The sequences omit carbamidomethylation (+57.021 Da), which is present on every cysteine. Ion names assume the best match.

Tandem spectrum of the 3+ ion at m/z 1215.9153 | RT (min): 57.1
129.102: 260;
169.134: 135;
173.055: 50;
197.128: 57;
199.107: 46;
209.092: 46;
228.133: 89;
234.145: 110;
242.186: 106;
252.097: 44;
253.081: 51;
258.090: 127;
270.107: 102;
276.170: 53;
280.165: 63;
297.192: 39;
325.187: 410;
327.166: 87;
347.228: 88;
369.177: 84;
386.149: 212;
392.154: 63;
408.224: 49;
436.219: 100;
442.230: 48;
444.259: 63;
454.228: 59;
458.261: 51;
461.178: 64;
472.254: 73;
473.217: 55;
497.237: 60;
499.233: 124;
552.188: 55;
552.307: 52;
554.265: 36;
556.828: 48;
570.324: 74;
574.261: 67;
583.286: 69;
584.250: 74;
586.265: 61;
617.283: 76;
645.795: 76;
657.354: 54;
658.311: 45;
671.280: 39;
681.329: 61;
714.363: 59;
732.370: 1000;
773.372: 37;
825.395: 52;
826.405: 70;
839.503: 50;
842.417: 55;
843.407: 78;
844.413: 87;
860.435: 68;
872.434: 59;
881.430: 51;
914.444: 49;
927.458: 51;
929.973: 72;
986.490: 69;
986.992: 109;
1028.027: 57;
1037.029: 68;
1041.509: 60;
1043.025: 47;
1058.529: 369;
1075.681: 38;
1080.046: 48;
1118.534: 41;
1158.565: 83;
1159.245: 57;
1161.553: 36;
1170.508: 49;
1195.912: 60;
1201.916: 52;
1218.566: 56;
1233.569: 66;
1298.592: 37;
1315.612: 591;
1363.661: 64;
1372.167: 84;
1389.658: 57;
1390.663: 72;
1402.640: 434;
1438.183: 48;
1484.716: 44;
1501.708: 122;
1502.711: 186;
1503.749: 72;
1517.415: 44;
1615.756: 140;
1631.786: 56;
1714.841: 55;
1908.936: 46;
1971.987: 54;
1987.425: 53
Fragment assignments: 234.15 is y2 | 347.23 is y3 | 732.37 is y6 | 860.44 is y7 | 1058.53 is y9 | 1218.57 is y10 | 1315.61 is y11 | 658.31 is y11 2+ | 1402.64 is y12 | 1501.71 is y13 | 1615.76 is y14 | 1714.84 is y15 | 1971.99 is y17 | 986.49 is y17 2+ | 1043.03 is y18 2+ | 1158.57 is y31 3+ | 173.06 is b1 | 270.11 is b2 | 369.18 is b3 | 497.24 is b4 | 645.80 is b11 2+ | 129.10 is y1-H2O | 458.26 is y4-NH3 | 714.36 is y6-H2O | 842.42 is y7-H2O | 843.41 is y7-NH3 | 1041.51 is y9-NH3 | 1298.59 is y11-NH3 | 252.10 is b2-H2O | 169.13 is internal-PV-CO | 197.13 is internal-PV | 199.11 is internal-PT | 228.13 is internal-VQ | 242.19 is internal-IK | 258.09 is internal-PC | 276.17 is internal-FK | 325.19 is internal-PVQ | 327.17 is internal-PTQ | 386.15 is internal-QPC | 442.23 is internal-EVNV | 461.18 is internal-KDCG | 472.25 is internal-PVQF | 499.23 is internal-PCQL | 584.25 is internal-PCPTQ | 586.27 is internal-PCQLS | 986.99 is y17 2+ isotope | 1502.71 is y13 isotope
Candidate sequences:
* [Carbamyl]-EPVQFKDCGSVDGVIKEVNVSPCPTQPCQLSK [0.98]
Formula: C154H249N43O53S3
Theoretical neutral mass: 3644.7273 Da
Precursor mass error: -0.9 ppm
Explained intensity: 68%
Protein's organism: Homo sapiens
Order not shown by the fragments: F5-V11, D12-V14, K16-E17, P24-T25, P27-Q29, S31-K32

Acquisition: Biological source: Homo sapiens. The sample: clinical group: histologically normal; time: fetal; material: ovary; extract: basic reversed-phase peptide fractionation; method: basic reversed-phase fractionation, LTQ Orbitrap Elite; fraction: 08. Fragmentation was done with HCD.